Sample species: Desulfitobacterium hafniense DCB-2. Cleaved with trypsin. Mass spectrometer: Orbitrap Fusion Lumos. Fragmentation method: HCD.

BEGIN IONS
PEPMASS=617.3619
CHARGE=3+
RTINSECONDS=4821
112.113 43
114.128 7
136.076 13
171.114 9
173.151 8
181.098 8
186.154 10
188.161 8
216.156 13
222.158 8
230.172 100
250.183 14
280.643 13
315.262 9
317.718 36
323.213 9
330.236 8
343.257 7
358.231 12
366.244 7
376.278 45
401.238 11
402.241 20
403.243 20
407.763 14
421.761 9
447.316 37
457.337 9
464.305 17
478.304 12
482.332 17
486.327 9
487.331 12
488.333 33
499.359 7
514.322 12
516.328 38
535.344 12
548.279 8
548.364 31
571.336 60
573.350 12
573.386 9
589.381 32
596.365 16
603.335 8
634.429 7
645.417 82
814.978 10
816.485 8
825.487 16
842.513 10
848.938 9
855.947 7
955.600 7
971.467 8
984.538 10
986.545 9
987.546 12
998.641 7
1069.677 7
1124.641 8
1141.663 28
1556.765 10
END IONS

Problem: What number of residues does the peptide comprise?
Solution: Its length is 12 residues.

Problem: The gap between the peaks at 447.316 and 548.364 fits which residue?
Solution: Observed 101.048, residue mass 101.048, matched to threonine (T).

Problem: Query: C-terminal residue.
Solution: K (lysine).

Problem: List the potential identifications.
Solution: (tmt)-IRYPM(ox)LADPTAK(tmt)
Confidence: almost certain
Other candidates: none

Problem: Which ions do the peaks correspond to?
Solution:
136.076 → Imm-Y
230.172 → intact tag
250.183 → b2 2+
315.262 → a1
323.213 → y4 2+
343.257 → b1
376.278 → y1
447.316 → y2
482.332 → b2-NH3
499.359 → b2
548.364 → y3
603.335 → b8 2+
634.429 → a3
645.417 → y4
842.513 → b5-CH4SO
955.600 → b6-CH4SO
1141.663 → b8-CH4SO

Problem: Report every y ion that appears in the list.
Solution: y1, y2, y3 and y4.

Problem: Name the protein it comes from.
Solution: Alkyl hydroperoxide reductase C (Dhaf_0476, B8FTZ4), residues 92 to 103.

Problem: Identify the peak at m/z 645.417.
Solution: The peak at m/z 645.417 is y4: the last 4 residues (PTAK), charge 1+.

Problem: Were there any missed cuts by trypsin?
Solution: 1 left uncut: after R2.